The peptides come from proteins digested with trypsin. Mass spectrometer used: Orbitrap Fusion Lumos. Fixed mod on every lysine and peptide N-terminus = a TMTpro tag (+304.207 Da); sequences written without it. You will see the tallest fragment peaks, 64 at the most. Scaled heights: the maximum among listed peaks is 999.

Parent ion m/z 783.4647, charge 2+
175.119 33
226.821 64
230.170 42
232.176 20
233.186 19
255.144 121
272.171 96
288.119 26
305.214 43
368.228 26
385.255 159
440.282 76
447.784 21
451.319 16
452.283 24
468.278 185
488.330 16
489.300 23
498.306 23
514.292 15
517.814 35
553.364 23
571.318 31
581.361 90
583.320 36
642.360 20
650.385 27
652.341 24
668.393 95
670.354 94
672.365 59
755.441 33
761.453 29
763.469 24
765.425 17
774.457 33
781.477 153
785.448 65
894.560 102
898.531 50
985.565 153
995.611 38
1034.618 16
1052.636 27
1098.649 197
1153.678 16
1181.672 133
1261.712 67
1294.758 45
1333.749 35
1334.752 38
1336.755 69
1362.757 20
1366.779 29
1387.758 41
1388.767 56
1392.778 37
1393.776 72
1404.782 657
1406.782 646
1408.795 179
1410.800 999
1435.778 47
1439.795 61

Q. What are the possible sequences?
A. YLSLLTGELPR (firm, 99%)

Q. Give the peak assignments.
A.
- y10, 1098.649
- b1, 468.278
- y3, 385.255
- y9, 985.565
- b4, 781.477
- b8, 1181.672
- y2-NH3, 255.144
- b5, 894.560
- y2, 272.171
- b3, 668.393
- b2, 581.361
- a1, 440.282
- y7, 785.448
- y6, 672.365
- y8, 898.531
- b9, 1294.758
- cleaved tag, 305.214
- b6, 995.611
- precursor-H2O++, 774.457
- y1, 175.119
- y5, 571.318
- b3-H2O, 650.385
- b7, 1052.636
- y3-NH3, 368.228
- internal TGE, 288.119
- b4-H2O, 763.469
- a2, 553.364
- b7-H2O, 1034.618
- a8, 1153.678
- y4, 514.292

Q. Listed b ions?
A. b1, b2, b3, b4, b5, b6, b7, b8 and b9.

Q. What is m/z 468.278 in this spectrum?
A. That's b1 at m/z 468.278, in other words the first residue (Y), charge 1+.

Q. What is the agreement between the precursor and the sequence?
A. -0.1 ppm, based on a calculated m/z of 783.4647.

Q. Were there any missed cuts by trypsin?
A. The peptide contains none.